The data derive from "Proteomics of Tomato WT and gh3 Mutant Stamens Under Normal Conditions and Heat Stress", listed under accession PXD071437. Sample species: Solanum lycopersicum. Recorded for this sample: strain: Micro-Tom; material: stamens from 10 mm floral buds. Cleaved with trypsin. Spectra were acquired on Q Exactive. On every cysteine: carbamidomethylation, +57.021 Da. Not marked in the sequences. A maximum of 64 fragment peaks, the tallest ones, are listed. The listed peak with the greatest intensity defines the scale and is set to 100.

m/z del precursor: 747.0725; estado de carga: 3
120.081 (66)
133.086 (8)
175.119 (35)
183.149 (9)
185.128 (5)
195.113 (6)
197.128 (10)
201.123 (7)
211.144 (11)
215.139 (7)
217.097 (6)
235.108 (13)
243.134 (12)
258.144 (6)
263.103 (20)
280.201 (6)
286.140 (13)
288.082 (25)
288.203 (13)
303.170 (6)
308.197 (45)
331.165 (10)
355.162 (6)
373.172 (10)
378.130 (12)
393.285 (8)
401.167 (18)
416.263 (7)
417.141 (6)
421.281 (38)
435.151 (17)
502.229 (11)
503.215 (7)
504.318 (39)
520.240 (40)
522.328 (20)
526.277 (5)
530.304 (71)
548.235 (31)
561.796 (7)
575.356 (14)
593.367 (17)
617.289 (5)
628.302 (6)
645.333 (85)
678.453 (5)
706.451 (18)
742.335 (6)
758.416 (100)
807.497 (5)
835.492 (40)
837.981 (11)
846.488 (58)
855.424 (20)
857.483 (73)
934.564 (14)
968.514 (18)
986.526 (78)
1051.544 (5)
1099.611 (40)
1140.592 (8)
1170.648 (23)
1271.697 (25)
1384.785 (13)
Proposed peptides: {"FDDGLPPILTALEVLDNQIR": 0.99}
Modifications: none; Bonds covered: 17 of 19; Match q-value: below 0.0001; Source protein: ATP synthase subunit beta (A0A3Q7FVP3); Organism: Solanum lycopersicum; Observed mass: 2238.196 Da; Order not shown by the fragments: F1-D2
Fragment assignments:
* 758.416 = y6
* 645.333 = y5
* 986.526 = y8
* 857.483 = y7
* 530.304 = y4
* 120.081 = immonium F
* 846.488 = y15^2
* 308.197 = int(LPP)
* 520.240 = a5
* 1099.611 = y9
* 421.281 = int(LPPI)
* 175.119 = y1
* 548.235 = b5
* 1271.697 = y11
* 288.082 = int(DDG)
* 1170.648 = y10
* 263.103 = b2
* 855.424 = b8
* 522.328 = int(PPILT)
* 968.514 = b9
* 401.167 = int(DDGL)
* 435.151 = b4
* 593.367 = int(PPILTA)
* 235.108 = a2
* 288.203 = y2
* 286.140 = int(DGL)
* 1384.785 = y12
* 243.134 = int(LE)
* 378.130 = b3
* 837.981 = y15-17^2
* 211.144 = int(LP)
* 197.128 = int(LT-18)
* 183.149 = int(LP-28)
* 1140.592 = b11
* 416.263 = y3
* 215.139 = int(LT)
* 628.302 = y5-17
* 742.335 = b7
* 195.113 = int(PP)
* 417.141 = b4-18
* 185.128 = int(AL)
* 1051.544 = b10-18